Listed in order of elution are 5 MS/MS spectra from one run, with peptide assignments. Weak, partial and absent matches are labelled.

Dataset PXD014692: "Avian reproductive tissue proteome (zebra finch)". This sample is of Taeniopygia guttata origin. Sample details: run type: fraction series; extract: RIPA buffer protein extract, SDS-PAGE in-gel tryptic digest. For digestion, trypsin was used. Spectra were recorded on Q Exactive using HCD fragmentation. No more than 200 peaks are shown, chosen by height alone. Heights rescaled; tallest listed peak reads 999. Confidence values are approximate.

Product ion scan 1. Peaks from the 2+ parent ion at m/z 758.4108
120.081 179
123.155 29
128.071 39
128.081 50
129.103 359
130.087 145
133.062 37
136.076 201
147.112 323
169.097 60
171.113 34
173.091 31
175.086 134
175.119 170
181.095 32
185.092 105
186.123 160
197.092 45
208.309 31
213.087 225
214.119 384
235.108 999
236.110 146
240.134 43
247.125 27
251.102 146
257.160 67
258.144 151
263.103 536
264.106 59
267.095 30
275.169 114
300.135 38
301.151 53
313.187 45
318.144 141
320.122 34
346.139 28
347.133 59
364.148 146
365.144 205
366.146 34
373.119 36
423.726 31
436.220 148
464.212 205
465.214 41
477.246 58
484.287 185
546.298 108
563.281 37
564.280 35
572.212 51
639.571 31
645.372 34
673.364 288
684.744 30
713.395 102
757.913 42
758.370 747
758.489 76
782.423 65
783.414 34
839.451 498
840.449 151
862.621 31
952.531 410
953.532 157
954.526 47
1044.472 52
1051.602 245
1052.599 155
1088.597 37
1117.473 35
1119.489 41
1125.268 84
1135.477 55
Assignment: YSNVVLGHVNGTVR picked at isotope +1
Reliability: 99%
Marked peaks: 175.119 y(1) | 546.298 y(5) | 645.372 y(6) | 782.423 y(7) | 839.451 y(8) | 952.531 y(9) | 1051.602 y(10) | 251.102 b(2) | 365.144 b(3) | 464.212 b(4) | 563.281 b(5) | 257.160 y(2)-NH3 | 347.133 b(3)-H2O | 436.220 a(4) | 240.134 internal GTV-H2O | 258.144 internal GTV | 301.151 internal SNV | 313.187 internal NVV | 136.076 Imm-Y | 366.146 b(3) isotope | 465.214 b(4) isotope | 564.280 b(5) isotope | 840.449 y(8) isotope | 953.532 y(9) isotope | 1052.599 y(10) isotope

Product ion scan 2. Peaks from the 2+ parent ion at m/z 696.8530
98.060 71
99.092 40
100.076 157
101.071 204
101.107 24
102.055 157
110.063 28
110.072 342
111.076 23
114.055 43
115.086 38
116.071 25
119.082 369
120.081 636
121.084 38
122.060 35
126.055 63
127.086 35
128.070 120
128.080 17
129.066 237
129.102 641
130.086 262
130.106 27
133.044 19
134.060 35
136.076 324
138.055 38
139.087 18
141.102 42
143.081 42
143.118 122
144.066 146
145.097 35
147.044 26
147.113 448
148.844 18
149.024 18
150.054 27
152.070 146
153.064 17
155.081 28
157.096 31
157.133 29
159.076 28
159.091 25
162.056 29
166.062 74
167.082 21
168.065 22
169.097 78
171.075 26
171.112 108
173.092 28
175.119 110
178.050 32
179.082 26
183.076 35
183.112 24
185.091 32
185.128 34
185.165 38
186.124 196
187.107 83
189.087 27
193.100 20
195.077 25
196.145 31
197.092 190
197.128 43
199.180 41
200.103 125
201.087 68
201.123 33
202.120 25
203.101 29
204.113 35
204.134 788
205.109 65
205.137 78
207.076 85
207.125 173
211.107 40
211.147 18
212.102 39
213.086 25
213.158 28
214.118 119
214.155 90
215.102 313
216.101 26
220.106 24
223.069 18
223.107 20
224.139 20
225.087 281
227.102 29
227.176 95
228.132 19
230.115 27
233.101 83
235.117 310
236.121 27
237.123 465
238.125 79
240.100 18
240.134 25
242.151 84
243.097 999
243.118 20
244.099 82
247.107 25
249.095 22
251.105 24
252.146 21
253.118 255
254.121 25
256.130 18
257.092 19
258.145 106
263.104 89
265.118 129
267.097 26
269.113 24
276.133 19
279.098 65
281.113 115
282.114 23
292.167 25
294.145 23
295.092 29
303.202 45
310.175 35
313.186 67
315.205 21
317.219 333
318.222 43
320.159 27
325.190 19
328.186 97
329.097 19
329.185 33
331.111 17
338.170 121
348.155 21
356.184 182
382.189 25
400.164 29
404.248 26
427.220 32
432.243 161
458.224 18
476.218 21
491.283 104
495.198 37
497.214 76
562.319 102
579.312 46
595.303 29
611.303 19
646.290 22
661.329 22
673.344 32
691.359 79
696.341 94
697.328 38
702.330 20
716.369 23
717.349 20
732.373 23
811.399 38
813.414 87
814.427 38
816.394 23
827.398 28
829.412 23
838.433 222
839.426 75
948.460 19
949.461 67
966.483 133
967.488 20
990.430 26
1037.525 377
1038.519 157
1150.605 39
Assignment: [+42.0106]-EAIAQFEASTVGK
Reliability: 85%
Marked peaks: 147.113 y(1) | 204.134 y(2) | 303.202 y(3) | 404.248 y(4) | 491.283 y(5) | 562.319 y(6) | 691.359 y(7) | 838.433 y(8) | 966.483 y(9) | 1037.525 y(10) | 1150.605 y(11) | 243.097 b(2) | 356.184 b(3) | 427.220 b(4) | 129.102 y(1)-H2O | 130.086 y(1)-NH3 | 186.124 y(2)-H2O | 187.107 y(2)-NH3 | 673.344 y(7)-H2O | 949.461 y(9)-NH3 | 225.087 b(2)-H2O | 338.170 b(3)-H2O | 144.066 a(1) | 215.102 a(2) | 328.186 a(3) | 157.096 internal VG | 157.133 internal AI-CO | 159.076 internal AS | 171.075 internal ST-H2O | 173.092 internal EA-CO | 183.076 internal EA-H2O | 183.112 internal TV-H2O | 185.128 internal AI | 189.087 internal ST | 200.103 internal AQ | 201.087 internal EA | 201.123 internal TV | 240.134 internal TVG-H2O | 258.145 internal TVG | 276.133 internal QF | 313.186 internal IAQ | 348.155 internal FEA | 101.071 Imm-Q | 101.107 Imm-K | 102.055 Imm-E | 120.081 Imm-F | 121.084 Imm-F isotope | 130.106 y(1)-H2O isotope | 205.137 y(2) isotope | 244.099 b(2) isotope | 967.488 y(9) isotope | 1038.519 y(10) isotope

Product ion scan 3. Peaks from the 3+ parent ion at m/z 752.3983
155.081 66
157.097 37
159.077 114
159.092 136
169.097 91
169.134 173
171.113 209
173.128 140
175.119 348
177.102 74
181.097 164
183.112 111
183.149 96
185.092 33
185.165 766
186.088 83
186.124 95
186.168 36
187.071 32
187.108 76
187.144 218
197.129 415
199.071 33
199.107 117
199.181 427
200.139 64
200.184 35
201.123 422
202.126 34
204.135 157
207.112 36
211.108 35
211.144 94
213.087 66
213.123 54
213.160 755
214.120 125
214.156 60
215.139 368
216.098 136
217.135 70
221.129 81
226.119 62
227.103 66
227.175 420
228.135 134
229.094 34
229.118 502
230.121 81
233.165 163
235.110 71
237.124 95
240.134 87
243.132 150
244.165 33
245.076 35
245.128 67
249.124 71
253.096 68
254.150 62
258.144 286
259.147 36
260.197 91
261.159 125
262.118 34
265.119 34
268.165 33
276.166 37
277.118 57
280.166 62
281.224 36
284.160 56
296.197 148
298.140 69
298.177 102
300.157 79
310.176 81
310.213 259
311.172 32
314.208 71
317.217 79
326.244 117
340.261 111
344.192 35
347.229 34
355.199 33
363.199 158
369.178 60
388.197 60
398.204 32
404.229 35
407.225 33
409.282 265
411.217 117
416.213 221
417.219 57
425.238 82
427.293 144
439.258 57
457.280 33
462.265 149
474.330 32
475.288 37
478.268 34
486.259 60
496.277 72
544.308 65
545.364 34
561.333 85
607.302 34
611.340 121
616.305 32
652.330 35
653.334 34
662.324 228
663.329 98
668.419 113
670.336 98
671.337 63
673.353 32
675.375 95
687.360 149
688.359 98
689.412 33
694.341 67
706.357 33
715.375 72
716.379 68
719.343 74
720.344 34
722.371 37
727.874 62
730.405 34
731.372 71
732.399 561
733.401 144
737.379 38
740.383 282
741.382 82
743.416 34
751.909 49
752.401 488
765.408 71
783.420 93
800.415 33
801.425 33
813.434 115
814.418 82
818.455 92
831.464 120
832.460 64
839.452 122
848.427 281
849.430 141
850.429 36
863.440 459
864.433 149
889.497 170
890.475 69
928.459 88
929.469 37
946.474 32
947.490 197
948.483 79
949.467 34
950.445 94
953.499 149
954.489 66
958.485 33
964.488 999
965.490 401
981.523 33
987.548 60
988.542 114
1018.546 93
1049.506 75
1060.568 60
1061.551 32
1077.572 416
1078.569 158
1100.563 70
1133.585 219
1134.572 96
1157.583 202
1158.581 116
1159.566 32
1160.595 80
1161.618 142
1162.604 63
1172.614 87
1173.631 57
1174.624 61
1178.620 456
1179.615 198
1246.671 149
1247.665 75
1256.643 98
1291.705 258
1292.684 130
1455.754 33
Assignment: LGQ[+0.9840]SVTTIPTVGFNVETVTYK
Reliability: 85%
Marked peaks: 310.176 y(2) | 611.340 y(5) | 740.383 y(6) | 839.452 y(7) | 953.499 y(8) | 1100.563 y(9) | 1157.583 y(10) | 1256.643 y(11) | 727.874 y(13)^2+ | 171.113 b(2) | 300.157 b(3) | 486.259 b(5) | 722.371 y(6)-H2O | 369.178 b(4)-H2O | 670.336 b(7)-H2O | 783.420 b(8)-H2O | 981.523 b(10)-H2O | 752.401 precursor^3+ | 671.337 b(7)-H2O isotope | 741.382 y(6) isotope | 1158.581 y(10) isotope

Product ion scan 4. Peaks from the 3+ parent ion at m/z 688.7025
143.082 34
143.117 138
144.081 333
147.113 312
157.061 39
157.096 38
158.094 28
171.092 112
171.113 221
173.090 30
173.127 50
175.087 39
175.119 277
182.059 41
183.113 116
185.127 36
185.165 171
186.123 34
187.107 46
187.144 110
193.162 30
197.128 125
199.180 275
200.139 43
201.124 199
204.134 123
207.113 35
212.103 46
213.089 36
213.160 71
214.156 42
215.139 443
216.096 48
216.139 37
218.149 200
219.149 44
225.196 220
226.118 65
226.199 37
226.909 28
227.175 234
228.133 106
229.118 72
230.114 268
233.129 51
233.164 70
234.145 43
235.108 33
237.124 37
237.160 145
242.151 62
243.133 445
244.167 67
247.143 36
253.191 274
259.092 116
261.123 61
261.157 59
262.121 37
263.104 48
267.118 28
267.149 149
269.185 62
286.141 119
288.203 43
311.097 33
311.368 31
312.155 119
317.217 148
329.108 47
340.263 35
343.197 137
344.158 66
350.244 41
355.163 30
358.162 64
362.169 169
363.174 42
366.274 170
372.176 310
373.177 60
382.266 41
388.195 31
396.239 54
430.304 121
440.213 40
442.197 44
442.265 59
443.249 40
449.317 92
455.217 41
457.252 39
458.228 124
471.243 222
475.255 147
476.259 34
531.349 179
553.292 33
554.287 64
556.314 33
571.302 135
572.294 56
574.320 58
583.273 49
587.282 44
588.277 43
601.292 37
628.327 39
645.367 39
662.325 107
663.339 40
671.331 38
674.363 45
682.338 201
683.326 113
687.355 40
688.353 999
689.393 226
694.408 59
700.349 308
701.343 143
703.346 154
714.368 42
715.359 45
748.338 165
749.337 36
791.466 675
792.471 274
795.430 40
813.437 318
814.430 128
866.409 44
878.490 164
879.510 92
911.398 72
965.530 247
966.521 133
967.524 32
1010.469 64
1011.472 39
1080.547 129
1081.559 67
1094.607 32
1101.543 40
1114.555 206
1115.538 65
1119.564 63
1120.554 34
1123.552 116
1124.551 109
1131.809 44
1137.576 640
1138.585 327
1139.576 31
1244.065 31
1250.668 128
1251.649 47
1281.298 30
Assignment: LEEVTQILGDSSPYTLVAK picked at isotope +1
Reliability: 99%
Marked peaks: 147.113 y(1) | 218.149 y(2) | 317.217 y(3) | 430.304 y(4) | 531.349 y(5) | 694.408 y(6) | 791.466 y(7) | 396.239 y(7)^2+ | 878.490 y(8) | 965.530 y(9) | 1080.547 y(10) | 1137.576 y(11) | 1250.668 y(12) | 243.133 b(2) | 372.176 b(3) | 471.243 b(4) | 572.294 b(5) | 700.349 b(6) | 813.437 b(7) | 200.139 y(2)-H2O | 201.124 y(2)-NH3 | 1119.564 y(11)-H2O | 554.287 b(5)-H2O | 682.338 b(6)-H2O | 683.326 b(6)-NH3 | 795.430 b(7)-H2O | 966.521 b(9)-NH3 | 215.139 a(2) | 443.249 a(4) | 143.117 internal LG-CO | 171.113 internal LG | 185.165 internal LV-CO | 199.180 internal IL-CO | 212.103 internal TQ-H2O | 213.160 internal LV | 214.156 internal QI-CO | 227.175 internal IL | 229.118 internal EV | 230.114 internal TQ | 233.129 internal PY-CO | 242.151 internal QI | 259.092 internal EE | 261.123 internal PY | 286.141 internal LGD | 343.197 internal TQI | 344.158 internal PYT-H2O | 358.162 internal EEV | 362.169 internal PYT | 442.265 internal VTQI | 475.255 internal PYTL | 574.320 internal PYTLV | 363.174 internal PYT isotope | 373.177 b(3) isotope | 476.259 internal PYTL isotope | 792.471 y(7) isotope | 967.524 b(9)-NH3 isotope | 1081.559 y(10) isotope | 1138.585 y(11) isotope

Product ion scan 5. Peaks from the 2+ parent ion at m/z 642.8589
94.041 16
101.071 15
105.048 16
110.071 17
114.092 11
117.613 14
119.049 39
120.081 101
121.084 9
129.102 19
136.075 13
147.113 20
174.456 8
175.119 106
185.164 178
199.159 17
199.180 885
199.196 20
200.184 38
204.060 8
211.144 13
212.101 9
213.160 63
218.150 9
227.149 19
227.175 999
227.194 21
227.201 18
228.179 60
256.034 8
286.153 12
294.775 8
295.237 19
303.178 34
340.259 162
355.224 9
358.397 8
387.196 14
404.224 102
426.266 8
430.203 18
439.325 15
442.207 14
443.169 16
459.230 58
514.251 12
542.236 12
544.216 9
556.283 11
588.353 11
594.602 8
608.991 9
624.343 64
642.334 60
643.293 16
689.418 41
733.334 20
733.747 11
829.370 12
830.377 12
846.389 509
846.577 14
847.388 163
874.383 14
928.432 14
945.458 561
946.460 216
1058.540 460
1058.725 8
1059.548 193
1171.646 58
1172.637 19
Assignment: IILVTD[-18.0106]SNKDGK
Reliability: 10%
Other candidates: IILVTDSNKD[-18.0106]GK 10%; IILVT[-18.0106]DSNKDGK 5%
Too few site-determining ions to place the modification firmly.
Marked peaks under the best match: 147.113 y(1) | 846.389 y(8) | 945.458 y(9) | 1058.540 y(10) | 1171.646 y(11) | 227.175 b(2) | 340.259 b(3) | 439.325 b(4) | 129.102 y(1)-H2O | 829.370 y(8)-NH3 | 928.432 y(9)-NH3 | 199.180 a(2) | 185.164 internal LV-CO | 213.160 internal LV | 200.184 a(2) isotope | 228.179 b(2) isotope | 830.377 y(8)-NH3 isotope | 847.388 y(8) isotope | 946.460 y(9) isotope | 1059.548 y(10) isotope